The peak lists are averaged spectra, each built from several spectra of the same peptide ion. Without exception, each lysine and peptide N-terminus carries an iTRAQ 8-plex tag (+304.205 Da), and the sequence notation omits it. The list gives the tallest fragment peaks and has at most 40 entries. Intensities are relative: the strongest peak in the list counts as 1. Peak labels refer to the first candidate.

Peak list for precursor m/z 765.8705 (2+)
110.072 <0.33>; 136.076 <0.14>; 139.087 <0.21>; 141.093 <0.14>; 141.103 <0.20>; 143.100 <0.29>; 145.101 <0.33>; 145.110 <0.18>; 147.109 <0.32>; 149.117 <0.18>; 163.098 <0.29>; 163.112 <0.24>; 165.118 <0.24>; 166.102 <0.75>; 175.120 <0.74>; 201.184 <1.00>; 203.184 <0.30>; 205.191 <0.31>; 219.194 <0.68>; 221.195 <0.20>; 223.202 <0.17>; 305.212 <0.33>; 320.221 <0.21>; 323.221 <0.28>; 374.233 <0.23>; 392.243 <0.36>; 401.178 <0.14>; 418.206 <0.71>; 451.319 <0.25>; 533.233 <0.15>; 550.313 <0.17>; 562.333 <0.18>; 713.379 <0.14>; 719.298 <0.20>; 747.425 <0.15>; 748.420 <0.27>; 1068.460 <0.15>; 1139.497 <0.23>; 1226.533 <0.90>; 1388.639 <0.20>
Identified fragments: 136.08 imm Y, 175.12 y_1, 305.21 tag ion, 392.24 b_1, 401.18 y_3-NH3, 418.21 y_3, 533.23 y_4, 550.31 b_3, 713.38 b_4, 719.30 y_6, 1068.46 y_9, 1139.50 y_10
Peptide: SASYVGEDNER
ID confidence: secure
Protein's organism: Escherichia coli

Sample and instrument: The biological source of the sample is Escherichia coli. MS2 fragmentation method: HCD.